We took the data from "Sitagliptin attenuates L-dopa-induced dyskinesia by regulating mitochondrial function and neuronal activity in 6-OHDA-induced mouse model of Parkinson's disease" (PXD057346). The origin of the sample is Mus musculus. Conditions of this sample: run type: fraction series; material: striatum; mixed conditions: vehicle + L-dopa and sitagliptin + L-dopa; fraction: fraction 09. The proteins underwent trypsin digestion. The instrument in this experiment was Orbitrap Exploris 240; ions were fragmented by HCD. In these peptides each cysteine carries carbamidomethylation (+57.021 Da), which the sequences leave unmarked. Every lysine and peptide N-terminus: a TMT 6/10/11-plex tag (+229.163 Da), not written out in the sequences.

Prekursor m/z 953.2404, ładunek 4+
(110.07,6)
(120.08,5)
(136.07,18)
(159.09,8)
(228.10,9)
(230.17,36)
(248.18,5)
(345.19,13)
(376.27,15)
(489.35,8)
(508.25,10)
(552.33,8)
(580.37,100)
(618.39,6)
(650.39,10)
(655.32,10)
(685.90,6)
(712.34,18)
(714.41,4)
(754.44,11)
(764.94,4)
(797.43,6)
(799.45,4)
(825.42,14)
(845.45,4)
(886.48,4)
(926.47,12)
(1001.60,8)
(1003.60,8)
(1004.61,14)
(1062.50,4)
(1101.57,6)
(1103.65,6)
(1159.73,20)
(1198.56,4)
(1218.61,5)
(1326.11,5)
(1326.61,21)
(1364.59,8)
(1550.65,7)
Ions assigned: y(6)^2 (580.37), cleaved tag (230.17), y(6) (1159.73), b(4) (712.34), Y immonium (136.07), y(1) (376.27), b(5) (825.42), b(1) (345.19), b(6) (926.47), b(3) (655.32), b(2) (508.25), y(2) (489.35), b(9) (1364.59), W immonium (159.09), b(11) (1550.65), y(22)^3 (1101.57), y(3) (618.39), y(8)-NH3^2 (685.90), a(5) (797.43), F immonium (120.08), b(18)^2 (1326.11)
Sequences that fit: {"DYFGLTYCDADSQKNWLDPSKEIK": 0.99}
PTMs: only the fixed ones | Elemental formula: C161[13C]16H269N35[15N]4O51S | Monoisotopic mass: 3808.9794 Da | Explained intensity: 70% | Bonds covered: 12 of 23 | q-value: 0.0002 | Source protein: Erythrocyte membrane protein band 4.1 like 1 (Epb41l1, E9PV14)